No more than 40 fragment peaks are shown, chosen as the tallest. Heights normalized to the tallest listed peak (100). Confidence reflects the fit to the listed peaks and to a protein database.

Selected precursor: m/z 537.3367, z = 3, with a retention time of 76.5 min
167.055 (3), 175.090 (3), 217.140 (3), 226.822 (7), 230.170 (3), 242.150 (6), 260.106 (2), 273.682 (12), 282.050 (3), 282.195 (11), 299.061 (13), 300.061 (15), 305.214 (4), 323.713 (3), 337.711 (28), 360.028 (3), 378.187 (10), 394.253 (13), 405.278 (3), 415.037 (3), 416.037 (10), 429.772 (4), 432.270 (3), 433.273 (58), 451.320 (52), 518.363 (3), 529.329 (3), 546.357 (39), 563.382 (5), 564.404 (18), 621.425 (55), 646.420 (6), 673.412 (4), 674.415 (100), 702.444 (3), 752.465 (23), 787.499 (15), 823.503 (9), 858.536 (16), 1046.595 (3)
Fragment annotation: y1 +K(tmtpro) 451.32, y2 +L 564.40, y3 +G 621.43, y4 +M 752.47, y5 +A 823.50, b1 +(tmtpro)-Q 433.27, b2 +L 546.36, b3 +Q 674.42, b4 +I 787.50, b5 +A 858.54, b7 +MG 1046.60, b2-NH3 529.33, a1 405.28, a2 518.36, a3 646.42, int LQ 242.15, int AMG 260.11, intact tag 305.21
What it could be:
  (tmtpro)-QLQIAMGLK(tmtpro) (0.99)
Elemental formula: C60[13C]14H130N14[15N]4O18S
Monoisotopic mass: 1608.9882 Da
Intensity explained: 72%
Cleavages seen: 8 of 8
Residues whose order the peaks leave open: none

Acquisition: Cleaved with trypsin. Data acquired on Orbitrap Fusion Lumos.